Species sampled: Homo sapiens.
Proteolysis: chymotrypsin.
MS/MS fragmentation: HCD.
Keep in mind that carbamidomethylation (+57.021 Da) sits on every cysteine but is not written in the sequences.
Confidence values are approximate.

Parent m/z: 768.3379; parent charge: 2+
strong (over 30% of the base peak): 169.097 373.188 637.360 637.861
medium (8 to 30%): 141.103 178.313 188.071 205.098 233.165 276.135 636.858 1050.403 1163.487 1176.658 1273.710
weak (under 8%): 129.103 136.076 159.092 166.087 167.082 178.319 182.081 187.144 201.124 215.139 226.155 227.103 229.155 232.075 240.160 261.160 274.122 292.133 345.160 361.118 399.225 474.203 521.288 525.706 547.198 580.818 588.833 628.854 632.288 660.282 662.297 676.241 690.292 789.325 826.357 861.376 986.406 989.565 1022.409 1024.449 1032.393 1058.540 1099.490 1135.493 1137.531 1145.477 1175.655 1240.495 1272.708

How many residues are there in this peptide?
Its length is 13 residues.

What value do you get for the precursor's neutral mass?
It is 1534.661 Da, since (m/z − 1.00728) × 2 gives that value.

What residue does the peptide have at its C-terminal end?
The residue is tryptophan (W).

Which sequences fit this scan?
ICAEWEM(ox)GGLPAW [99%]

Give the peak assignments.
immonium W = 159.092, y1 = 205.098, b2 = 274.122, y2 = 276.135, b3 = 345.160, CAE internal = 361.118, y3 = 373.188, b4 = 474.203, CAEW internal = 547.198, a5 = 632.288, b5 = 660.282, b6 = 789.325, b9-CH4SO = 986.406, a9 = 1022.409, b9-H2O = 1032.393, b9 = 1050.403, b10-CH4SO = 1099.490, a10 = 1135.493, b10-H2O = 1145.477, b10 = 1163.487

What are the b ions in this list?
b2, b3, b4, b5, b6, b9 and b10.